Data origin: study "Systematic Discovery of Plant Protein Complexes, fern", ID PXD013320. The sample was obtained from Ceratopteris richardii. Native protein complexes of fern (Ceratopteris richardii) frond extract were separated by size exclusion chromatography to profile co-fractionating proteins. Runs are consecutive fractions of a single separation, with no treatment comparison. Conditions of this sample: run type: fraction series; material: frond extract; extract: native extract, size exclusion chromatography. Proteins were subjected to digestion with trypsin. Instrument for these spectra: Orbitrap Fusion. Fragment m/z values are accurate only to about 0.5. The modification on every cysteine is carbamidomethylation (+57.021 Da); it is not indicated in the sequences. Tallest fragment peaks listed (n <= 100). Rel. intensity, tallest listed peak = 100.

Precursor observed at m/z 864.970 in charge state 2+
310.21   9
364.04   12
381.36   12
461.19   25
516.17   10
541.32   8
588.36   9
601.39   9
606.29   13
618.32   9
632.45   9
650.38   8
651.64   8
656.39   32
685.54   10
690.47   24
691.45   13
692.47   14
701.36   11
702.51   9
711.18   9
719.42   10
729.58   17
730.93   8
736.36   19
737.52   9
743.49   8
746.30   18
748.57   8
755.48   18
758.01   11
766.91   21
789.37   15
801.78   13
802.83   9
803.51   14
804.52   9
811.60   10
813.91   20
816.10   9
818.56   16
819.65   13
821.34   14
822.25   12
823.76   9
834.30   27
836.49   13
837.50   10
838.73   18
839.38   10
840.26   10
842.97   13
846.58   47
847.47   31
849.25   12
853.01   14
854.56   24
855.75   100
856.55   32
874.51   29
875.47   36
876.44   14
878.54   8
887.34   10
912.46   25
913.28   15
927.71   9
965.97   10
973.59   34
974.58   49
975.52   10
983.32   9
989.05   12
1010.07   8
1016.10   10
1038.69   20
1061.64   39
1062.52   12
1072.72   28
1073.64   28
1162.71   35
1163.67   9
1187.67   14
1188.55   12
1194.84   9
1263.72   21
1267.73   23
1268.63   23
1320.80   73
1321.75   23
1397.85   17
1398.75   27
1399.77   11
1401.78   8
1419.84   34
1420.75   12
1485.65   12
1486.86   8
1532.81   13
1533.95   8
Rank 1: PVLVGTTSVEQSEALAK
Reliability: firm, 99%
Alternatives: none
Calculated mass: 1727.9305 Da
Matched intensity: 37%
Bond coverage: 10 of 16
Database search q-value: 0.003
Organism: Ceratopteris richardii
Assigned peaks: 310.21 = b3, 381.36 = a4, 601.39 = y6-NH3, 618.32 = y6, 632.45 = y12++, 650.38 = b7-H2O, 755.48 = b8, 836.49 = b9-H2O, 854.56 = b9, 855.75 = parent-H2O++, 875.47 = y8, 876.44 = y8 M+1, 974.58 = y9, 975.52 = y9 M+1, 1061.64 = y10, 1062.52 = y10 M+1, 1162.71 = y11, 1163.67 = y11 M+1, 1263.72 = y12, 1320.80 = y13, 1321.75 = y13 M+1, 1398.75 = b14, 1399.77 = b14 M+1, 1401.78 = y14-H2O, 1419.84 = y14, 1420.75 = y14 M+1, 1532.81 = y15, 1533.95 = y15 M+1